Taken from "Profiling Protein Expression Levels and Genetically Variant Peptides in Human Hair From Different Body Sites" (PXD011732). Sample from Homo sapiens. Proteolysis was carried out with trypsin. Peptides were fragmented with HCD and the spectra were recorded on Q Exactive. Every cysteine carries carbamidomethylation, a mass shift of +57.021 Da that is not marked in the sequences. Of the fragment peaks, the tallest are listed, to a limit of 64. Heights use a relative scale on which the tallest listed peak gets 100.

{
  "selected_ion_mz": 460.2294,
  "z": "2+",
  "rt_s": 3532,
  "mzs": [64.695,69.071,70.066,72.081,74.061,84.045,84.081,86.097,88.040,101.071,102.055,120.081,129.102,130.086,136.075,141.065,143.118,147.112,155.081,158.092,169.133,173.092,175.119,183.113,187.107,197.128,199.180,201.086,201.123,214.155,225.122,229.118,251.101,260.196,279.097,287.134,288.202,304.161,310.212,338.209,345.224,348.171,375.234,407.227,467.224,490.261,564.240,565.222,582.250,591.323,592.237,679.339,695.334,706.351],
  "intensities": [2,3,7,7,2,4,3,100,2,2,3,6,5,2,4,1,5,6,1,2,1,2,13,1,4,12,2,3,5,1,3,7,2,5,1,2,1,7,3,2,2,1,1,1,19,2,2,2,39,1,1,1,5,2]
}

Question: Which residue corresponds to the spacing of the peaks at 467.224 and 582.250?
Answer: The residue matching the gap of 115.026 is aspartate (D), residue mass 115.027.

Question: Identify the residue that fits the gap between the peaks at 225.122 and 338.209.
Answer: The gap amounts to 113.087; the matching residue is leucine or isoleucine (L/I) at residue mass 113.084.

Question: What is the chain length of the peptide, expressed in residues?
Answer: Number of residues: 7.

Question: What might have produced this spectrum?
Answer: (pyro)-QLIDYER
ID confidence: 0.98

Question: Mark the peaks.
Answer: imm. L/I = 86.097; y4 = 582.250; y3 = 467.224; y1 = 175.119; a2 = 197.128; int. ID = 229.118; y2 = 304.161; int. ID-CO = 201.123; y5 = 695.334; imm. Y = 136.075; a1 = 84.045; imm. E = 102.055; b2 = 225.122; a3 = 310.212; y4-H2O = 564.240; imm. Q = 101.071; int. DY-CO = 251.101; imm. D = 88.040; b3 = 338.209; y2-NH3 = 287.134; y1-NH3 = 158.092; y4-NH3 = 565.222; int. DY = 279.097; y5++ = 348.171

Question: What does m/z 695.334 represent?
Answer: The m/z 695.334 peak is y5, meaning the last 5 residues (IDYER), charge 1+.

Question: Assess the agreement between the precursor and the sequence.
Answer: A theoretical m/z of 460.2296 puts the error at -0.5 ppm.

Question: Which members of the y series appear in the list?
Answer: y1, y2, y3, y4 and y5.

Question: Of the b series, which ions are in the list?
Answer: b2 and b3.